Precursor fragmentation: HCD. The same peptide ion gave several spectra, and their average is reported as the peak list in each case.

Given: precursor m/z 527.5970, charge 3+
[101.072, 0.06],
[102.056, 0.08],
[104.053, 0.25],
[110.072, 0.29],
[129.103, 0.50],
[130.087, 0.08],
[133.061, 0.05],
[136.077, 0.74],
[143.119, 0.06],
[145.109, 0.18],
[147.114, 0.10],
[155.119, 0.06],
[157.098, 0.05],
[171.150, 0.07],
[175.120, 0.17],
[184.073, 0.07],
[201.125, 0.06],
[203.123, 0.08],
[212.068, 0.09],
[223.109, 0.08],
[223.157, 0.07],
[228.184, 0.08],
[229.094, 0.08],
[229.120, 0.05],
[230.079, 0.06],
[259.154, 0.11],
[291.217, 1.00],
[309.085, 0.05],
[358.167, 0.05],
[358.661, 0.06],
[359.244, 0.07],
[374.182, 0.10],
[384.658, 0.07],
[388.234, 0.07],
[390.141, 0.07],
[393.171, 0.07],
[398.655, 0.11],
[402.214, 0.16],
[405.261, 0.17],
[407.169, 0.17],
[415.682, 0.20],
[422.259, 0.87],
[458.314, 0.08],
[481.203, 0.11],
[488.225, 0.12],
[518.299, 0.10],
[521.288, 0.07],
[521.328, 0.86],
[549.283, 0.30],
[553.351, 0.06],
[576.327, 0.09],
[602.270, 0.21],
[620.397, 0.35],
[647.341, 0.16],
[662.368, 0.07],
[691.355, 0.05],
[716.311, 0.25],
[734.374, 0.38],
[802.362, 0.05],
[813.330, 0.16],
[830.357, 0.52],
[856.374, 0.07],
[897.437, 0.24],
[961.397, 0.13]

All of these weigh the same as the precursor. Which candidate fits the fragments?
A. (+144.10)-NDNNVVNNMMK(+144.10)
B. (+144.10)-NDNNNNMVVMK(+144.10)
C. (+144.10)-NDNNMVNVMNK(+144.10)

B = (+144.10)-NDNNNNMVVMK(+144.10).

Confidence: high, 99%
Assignments:
291.217: y1
422.259: y2
521.328: y3
620.397: y4
259.154: b1
374.182: b2
488.225: b3
602.270: b4
716.311: b5
830.357: b6
961.397: b7
203.123: y2-NH3²⁺
813.330: b6-NH3
802.362: a6
229.094: internal NN
230.079: internal DN
104.053: imm. M
145.109: whole tag